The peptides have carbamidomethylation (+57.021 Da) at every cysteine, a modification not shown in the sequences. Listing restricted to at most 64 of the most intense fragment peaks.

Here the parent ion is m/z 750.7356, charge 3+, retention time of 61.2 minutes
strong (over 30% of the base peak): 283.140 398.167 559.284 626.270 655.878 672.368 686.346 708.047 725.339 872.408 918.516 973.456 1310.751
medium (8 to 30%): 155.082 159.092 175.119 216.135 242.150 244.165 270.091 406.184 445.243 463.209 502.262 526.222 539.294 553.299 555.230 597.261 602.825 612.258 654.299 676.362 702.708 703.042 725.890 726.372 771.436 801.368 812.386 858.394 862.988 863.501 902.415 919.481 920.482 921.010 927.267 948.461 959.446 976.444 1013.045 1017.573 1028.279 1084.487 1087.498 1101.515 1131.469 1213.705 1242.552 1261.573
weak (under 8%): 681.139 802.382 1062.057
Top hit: GAPGQDGAASKPPVVFVLGGPGSGK
Est. probability: 0.99
Other candidates: none found
Chemical formula: C100H160N28O31
Precursor error: +2.0 ppm
Intensity explained: 32%
Protein's organism: Ectocarpus siliculosus
Observed mass: 2249.185 Da
Ion assignments: 283.140 b4+; 398.167 internal-PGQD; 445.243 y5+; 502.262 y6+; 526.222 b6+; 559.284 y7+; 655.878 y14++; 672.368 y8+; 708.047 y23+++; 771.436 y9+; 862.988 y19++; 1013.045 y22++; 1017.573 y11+; 1213.705 y13+; 1310.751 y14+

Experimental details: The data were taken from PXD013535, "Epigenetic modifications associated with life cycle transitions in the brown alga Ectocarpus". The sample comes from Ectocarpus siliculosus. The sample: strain: Ec32; material: histones from isolated nuclei; extract: acid-extracted histones, SDS-PAGE gel band, protease digest. Proteins were subjected to digestion with trypsin. Spectra were acquired by HCD fragmentation; the instrument was Q Exactive HF-X.